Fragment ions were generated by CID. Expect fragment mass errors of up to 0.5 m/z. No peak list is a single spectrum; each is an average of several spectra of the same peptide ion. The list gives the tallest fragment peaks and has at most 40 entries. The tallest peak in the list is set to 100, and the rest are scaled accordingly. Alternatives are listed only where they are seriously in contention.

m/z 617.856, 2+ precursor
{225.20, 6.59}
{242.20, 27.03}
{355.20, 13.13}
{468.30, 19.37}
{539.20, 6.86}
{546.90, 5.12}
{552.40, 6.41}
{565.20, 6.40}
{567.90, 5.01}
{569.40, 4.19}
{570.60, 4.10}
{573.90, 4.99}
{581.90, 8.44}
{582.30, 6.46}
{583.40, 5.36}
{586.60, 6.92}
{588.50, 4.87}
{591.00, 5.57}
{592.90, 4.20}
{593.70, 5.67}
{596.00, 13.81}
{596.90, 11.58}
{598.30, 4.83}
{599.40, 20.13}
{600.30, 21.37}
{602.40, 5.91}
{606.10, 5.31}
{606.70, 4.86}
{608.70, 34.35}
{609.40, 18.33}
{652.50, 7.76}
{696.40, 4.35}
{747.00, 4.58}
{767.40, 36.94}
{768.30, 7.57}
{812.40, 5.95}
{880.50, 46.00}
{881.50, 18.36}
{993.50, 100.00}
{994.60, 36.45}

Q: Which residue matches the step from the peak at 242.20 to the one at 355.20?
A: A gap of 113.00 fits leucine or isoleucine (L/I), residue mass 113.08.

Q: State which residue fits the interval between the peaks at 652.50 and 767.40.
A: The spacing comes out at 114.90. That corresponds to aspartate (D), residue mass 115.03.

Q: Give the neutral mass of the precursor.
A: 1233.697 Da [(m/z − 1.00728) × 2].

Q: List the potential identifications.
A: LQIIDLASFSK [99%]

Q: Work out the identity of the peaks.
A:
- b2-17, 225.20
- b2, 242.20
- b3, 355.20
- b4 or y4, 468.30
- y5, 539.20
- b5-18, 565.20
- parent-18(2+), 608.70
- y6, 652.50
- b6, 696.40
- y7, 767.40
- y7 13C, 768.30
- y8, 880.50
- y8 13C, 881.50
- y9, 993.50
- y9 13C, 994.60

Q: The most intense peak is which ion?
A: At m/z 993.50 the ion is y9, which denotes the last 9 residues (IIDLASFSK), charge 1+.